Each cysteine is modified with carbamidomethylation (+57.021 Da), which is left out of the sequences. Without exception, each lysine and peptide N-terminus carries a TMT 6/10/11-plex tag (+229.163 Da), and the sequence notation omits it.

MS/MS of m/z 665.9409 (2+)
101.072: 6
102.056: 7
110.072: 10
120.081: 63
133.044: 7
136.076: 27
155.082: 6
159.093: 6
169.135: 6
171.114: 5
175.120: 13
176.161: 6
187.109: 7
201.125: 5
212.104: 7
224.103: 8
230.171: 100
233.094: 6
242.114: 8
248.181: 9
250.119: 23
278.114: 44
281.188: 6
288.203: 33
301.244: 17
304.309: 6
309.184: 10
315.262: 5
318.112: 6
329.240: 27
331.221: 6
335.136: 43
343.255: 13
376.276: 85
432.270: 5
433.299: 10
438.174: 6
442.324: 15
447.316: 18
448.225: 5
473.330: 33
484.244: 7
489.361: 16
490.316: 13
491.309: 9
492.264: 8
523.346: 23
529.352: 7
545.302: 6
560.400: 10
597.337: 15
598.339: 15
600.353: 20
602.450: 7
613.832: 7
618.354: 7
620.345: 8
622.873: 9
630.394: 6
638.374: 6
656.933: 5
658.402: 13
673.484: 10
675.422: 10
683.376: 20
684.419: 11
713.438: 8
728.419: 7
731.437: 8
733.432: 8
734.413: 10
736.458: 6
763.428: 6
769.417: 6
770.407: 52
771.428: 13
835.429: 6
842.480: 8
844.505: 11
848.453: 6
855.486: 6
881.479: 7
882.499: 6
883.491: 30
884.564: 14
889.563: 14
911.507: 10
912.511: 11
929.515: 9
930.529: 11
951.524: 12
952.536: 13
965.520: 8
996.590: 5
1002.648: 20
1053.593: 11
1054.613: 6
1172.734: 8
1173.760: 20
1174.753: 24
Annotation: y1 +K 376.276; y2 +A 447.316; y3 +L 560.400; y4 +L 673.484; y6 +SE 889.563; y7 +L 1002.648; b1 +V 329.240; b2 +L 442.324; b3 +S 529.352; b4 +E 658.402; b6 +LL 884.564; a1 301.244; p-H2O 2+ 656.933; immonium E 102.056; intact tag 230.171
Proposed peptide: VLSELLAK
Assignment confidence: secure, 99%
Alternative assignments: none in contention
Explained intensity: 26%
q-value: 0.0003
Protein: Laminin subunit gamma 3 (Lamc3, A0ABK0LIN4)
Observed mass: 1329.867 Da
Stretches of unproven order: none

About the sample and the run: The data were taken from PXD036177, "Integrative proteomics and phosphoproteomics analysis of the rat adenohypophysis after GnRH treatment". Source organism: Rattus norvegicus. Experimental condition: material: adenohypophysis; multiplexed conditions: negative control and GnRH (gonadorelin) treated. Proteolytic enzyme: trypsin. Fragment spectra were generated by HCD and measured on Q Exactive HF.